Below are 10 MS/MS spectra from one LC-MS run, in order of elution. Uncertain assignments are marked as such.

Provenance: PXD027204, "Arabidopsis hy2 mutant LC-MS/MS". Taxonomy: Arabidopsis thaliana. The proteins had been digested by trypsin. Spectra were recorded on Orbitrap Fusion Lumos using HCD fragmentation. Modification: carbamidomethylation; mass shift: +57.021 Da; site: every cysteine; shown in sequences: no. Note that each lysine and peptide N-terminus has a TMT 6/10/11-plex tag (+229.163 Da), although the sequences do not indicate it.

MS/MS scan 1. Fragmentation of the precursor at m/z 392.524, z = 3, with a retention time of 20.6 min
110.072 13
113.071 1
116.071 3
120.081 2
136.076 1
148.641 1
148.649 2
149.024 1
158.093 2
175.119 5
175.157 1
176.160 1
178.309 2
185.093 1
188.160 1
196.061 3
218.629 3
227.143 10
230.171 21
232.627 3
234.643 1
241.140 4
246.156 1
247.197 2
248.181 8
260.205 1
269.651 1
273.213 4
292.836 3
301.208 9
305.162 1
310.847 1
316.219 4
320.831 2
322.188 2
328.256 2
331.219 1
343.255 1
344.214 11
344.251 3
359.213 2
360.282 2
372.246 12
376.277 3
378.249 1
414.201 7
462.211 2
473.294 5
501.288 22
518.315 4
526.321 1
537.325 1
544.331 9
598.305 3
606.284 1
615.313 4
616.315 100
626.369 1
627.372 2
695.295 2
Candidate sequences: no reliable match

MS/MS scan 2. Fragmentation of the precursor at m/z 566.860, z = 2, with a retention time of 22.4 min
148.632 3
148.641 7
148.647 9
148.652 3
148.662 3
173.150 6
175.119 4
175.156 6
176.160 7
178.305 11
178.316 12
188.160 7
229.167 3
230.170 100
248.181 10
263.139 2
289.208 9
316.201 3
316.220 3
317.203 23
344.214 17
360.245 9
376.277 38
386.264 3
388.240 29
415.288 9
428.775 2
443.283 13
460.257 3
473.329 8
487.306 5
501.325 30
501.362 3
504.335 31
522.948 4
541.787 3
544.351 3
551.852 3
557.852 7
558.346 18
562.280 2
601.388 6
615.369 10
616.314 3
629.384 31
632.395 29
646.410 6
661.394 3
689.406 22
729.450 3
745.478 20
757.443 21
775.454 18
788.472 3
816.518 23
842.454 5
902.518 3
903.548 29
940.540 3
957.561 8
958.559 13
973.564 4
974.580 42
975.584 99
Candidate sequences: unknown

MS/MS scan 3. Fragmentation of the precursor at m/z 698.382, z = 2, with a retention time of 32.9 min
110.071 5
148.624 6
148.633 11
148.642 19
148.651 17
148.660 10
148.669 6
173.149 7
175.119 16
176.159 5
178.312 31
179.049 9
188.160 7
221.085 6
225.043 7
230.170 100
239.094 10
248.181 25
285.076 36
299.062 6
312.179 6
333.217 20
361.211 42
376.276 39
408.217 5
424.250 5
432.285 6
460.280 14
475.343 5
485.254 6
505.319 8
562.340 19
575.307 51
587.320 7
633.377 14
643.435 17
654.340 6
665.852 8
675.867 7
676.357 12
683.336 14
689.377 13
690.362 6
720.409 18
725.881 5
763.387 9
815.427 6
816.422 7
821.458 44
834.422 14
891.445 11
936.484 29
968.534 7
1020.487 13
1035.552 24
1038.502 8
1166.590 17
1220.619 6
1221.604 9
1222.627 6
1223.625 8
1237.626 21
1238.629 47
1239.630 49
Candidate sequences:
1. MVDSTGEAK (20%)
2. VMDSTGEAK (10%)
Two adjacent residues could be the other way round.
Explained peaks for the first candidate:
110.071 5 ?
148.624 6 ?
148.633 11 ?
148.642 19 ?
148.651 17 ?
148.660 10 ?
148.669 6 ?
173.149 7 ?
175.119 16 ?
176.159 5 ?
178.312 31 ?
179.049 9 ?
188.160 7 ?
221.085 6 ?
225.043 7 ?
230.170 100 intact tag
239.094 10 ?
248.181 25 ?
285.076 36 ?
299.062 6 ?
312.179 6 ?
333.217 20 a1
361.211 42 b1
376.276 39 y1
408.217 5 ?
424.250 5 ?
432.285 6 a2
460.280 14 b2
475.343 5 ?
485.254 6 ?
505.319 8 ?
562.340 19 ?
575.307 51 b3
587.320 7 ?
633.377 14 y4
643.435 17 ?
654.340 6 ?
665.852 8 ?
675.867 7 ?
676.357 12 ?
683.336 14 ?
689.377 13 prec-H2O^2
690.362 6 ?
720.409 18 ?
725.881 5 ?
763.387 9 b5
815.427 6 ?
816.422 7 ?
821.458 44 y6
834.422 14 ?
891.445 11 ?
936.484 29 y7
968.534 7 ?
1020.487 13 b8
1035.552 24 y8
1038.502 8 ?
1166.590 17 ?
1220.619 6 ?
1221.604 9 ?
1222.627 6 ?
1223.625 8 ?
1237.626 21 ?
1238.629 47 ?
1239.630 49 ?

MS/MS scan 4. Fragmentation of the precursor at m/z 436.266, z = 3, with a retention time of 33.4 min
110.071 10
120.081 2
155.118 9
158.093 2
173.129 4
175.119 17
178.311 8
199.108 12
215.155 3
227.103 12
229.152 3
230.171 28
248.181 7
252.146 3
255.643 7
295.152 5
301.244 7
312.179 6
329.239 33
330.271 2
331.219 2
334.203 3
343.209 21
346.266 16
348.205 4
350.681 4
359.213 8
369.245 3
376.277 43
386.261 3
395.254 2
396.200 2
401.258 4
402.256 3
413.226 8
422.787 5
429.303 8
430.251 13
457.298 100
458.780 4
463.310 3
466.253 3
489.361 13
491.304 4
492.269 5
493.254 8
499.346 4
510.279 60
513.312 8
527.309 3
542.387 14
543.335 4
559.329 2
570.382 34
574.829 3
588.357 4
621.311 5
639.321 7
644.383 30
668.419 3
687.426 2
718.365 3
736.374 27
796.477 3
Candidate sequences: unassigned
Seems to contain ions of: VQIPEPTHR [z=3] - y1 175.119, y2 312.179, y3 413.226, b2 457.298, y4 510.279, b3 570.382, y5 639.321, y6 736.374, b5 796.477

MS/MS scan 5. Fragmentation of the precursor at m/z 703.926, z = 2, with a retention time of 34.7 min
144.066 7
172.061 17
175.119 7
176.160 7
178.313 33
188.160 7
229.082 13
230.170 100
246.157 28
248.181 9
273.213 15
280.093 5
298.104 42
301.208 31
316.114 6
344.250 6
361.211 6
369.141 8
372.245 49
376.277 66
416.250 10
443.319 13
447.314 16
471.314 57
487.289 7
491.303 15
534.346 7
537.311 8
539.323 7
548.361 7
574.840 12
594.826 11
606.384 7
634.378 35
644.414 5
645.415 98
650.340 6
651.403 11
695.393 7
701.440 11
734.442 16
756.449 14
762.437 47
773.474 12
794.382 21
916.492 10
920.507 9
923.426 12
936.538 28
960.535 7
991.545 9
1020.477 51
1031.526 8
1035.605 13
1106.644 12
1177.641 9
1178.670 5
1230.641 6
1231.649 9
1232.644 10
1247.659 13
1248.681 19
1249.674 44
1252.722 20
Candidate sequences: unidentified

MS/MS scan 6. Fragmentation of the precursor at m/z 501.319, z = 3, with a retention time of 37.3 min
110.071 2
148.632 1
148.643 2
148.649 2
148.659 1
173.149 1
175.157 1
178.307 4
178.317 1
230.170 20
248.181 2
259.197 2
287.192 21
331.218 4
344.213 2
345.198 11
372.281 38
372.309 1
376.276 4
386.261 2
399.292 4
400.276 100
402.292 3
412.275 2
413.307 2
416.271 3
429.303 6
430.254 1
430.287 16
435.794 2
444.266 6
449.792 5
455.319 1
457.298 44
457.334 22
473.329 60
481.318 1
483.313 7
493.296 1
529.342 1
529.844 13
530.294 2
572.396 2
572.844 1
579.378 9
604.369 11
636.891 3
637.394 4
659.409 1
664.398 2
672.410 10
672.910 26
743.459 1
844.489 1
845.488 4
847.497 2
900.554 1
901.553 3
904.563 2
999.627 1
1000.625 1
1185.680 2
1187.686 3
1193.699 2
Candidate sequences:
1. DVPKPMK (50%)
2. DVPKMPK (30%)
Two adjacent residues could be the other way round.
Explained peaks for the first candidate:
110.071 2 ?
148.632 1 ?
148.643 2 ?
148.649 2 ?
148.659 1 ?
173.149 1 ?
175.157 1 ?
178.307 4 ?
178.317 1 ?
230.170 20 intact tag
248.181 2 ?
259.197 2 ?
287.192 21 ?
331.218 4 ?
344.213 2 ?
345.198 11 b1
372.281 38 ?
372.309 1 ?
376.276 4 y1
386.261 2 ?
399.292 4 ?
400.276 100 ?
402.292 3 ?
412.275 2 ?
413.307 2 ?
416.271 3 a2
429.303 6 ?
430.254 1 ?
430.287 16 ?
435.794 2 ?
444.266 6 b2
449.792 5 b4^2
455.319 1 ?
457.298 44 ?
457.334 22 ?
473.329 60 ?
481.318 1 y4^2
483.313 7 ?
493.296 1 ?
529.342 1 ?
529.844 13 y5^2
530.294 2 ?
572.396 2 ?
572.844 1 ?
579.378 9 y6^2
604.369 11 y3
636.891 3 ?
637.394 4 ?
659.409 1 ?
664.398 2 ?
672.410 10 ?
672.910 26 ?
743.459 1 ?
844.489 1 ?
845.488 4 ?
847.497 2 ?
900.554 1 ?
901.553 3 ?
904.563 2 ?
999.627 1 ?
1000.625 1 ?
1185.680 2 ?
1187.686 3 ?
1193.699 2 ?

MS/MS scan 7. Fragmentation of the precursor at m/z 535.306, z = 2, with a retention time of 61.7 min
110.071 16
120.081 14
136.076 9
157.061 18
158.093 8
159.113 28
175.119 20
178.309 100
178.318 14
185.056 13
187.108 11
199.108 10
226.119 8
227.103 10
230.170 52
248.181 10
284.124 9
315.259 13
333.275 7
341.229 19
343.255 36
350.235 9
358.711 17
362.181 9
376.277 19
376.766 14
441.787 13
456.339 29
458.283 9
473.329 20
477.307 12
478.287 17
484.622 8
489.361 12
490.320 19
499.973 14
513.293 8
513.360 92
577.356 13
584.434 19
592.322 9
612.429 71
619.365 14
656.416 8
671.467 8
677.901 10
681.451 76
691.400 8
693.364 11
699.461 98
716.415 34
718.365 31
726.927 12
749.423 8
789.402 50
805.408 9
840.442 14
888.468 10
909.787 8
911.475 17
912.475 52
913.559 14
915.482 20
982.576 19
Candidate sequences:
1. FTVNGFR (85%)
Modified residues: only the fixed ones | Chemical formula: C47[13C]4H77N12[15N]O12 | Intensity explained: 12% | Stretches of unproven order: G5-F6
Explained peaks:
110.071 16 ?
120.081 14 F immonium
136.076 9 ?
157.061 18 ?
158.093 8 y1-NH3
159.113 28 ?
175.119 20 y1
178.309 100 ?
178.318 14 ?
185.056 13 ?
187.108 11 ?
199.108 10 ?
226.119 8 ?
227.103 10 ?
230.170 52 intact tag
248.181 10 ?
284.124 9 ?
315.259 13 ?
333.275 7 ?
341.229 19 ?
343.255 36 ?
350.235 9 ?
358.711 17 ?
362.181 9 y3-NH3
376.277 19 ?
376.766 14 ?
441.787 13 ?
456.339 29 ?
458.283 9 ?
473.329 20 ?
477.307 12 ?
478.287 17 b2
484.622 8 ?
489.361 12 ?
490.320 19 ?
499.973 14 ?
513.293 8 ?
513.360 92 ?
577.356 13 b3
584.434 19 ?
592.322 9 y5
612.429 71 ?
619.365 14 ?
656.416 8 ?
671.467 8 ?
677.901 10 ?
681.451 76 ?
691.400 8 b4
693.364 11 y6
699.461 98 ?
716.415 34 ?
718.365 31 ?
726.927 12 ?
749.423 8 ?
789.402 50 ?
805.408 9 ?
840.442 14 ?
888.468 10 ?
909.787 8 ?
911.475 17 ?
912.475 52 ?
913.559 14 ?
915.482 20 ?
982.576 19 ?
Looks chimeric with: LDMEAVPENK [z=3] - y1 376.277, b2 458.283, y2 490.320, y3 619.365, y4 716.415, b4 718.365, b5 789.402, b6 888.468

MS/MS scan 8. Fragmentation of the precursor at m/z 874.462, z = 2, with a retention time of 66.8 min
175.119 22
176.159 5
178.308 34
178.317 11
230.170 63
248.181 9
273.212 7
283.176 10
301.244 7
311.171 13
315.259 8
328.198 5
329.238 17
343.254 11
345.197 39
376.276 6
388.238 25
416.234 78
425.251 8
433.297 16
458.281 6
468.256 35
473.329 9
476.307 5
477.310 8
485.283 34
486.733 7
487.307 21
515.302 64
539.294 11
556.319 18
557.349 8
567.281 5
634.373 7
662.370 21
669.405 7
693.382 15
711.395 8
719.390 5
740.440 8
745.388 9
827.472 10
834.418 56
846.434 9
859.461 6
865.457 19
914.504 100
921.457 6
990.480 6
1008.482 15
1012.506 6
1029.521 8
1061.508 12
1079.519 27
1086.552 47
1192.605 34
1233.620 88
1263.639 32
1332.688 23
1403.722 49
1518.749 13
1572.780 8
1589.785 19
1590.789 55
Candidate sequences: unassigned

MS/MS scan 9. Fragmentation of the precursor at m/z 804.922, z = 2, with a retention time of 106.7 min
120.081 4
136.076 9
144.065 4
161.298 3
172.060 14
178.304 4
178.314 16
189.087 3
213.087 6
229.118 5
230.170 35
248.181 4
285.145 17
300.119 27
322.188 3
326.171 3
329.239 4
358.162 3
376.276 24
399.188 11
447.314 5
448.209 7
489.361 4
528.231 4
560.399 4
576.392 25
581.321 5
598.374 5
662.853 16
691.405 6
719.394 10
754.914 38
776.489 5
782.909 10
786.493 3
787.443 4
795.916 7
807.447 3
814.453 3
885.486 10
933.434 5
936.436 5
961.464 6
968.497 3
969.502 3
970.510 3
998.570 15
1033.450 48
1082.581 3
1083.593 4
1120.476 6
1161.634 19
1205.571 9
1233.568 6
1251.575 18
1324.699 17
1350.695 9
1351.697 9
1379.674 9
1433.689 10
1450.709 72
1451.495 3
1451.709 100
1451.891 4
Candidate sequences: none found

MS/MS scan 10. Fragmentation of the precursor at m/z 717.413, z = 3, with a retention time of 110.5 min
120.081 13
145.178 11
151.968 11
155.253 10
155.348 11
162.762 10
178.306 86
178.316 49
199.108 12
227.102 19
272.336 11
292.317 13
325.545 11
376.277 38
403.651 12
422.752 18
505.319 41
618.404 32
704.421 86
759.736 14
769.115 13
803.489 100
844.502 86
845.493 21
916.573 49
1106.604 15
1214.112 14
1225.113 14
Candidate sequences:
1. LVFDVIQFDPELEK (98%)
Modified residues: only the fixed ones | Chemical formula: C96[13C]8H162N18[15N]2O28 | Intensity explained: 62% | Stretches of unproven order: L1-D4, F8-D9, P10-E11
Explained peaks:
120.081 13 F immonium
145.178 11 ?
151.968 11 ?
155.253 10 ?
155.348 11 ?
162.762 10 ?
178.306 86 ?
178.316 49 ?
199.108 12 int. PE-CO
227.102 19 int. PE
272.336 11 ?
292.317 13 ?
325.545 11 ?
376.277 38 y1
403.651 12 ?
422.752 18 y5^2
505.319 41 y2
618.404 32 y3
704.421 86 b4
759.736 14 ?
769.115 13 ?
803.489 100 b5
844.502 86 y5
845.493 21 ?
916.573 49 b6
1106.604 15 y7
1214.112 14 ?
1225.113 14 ?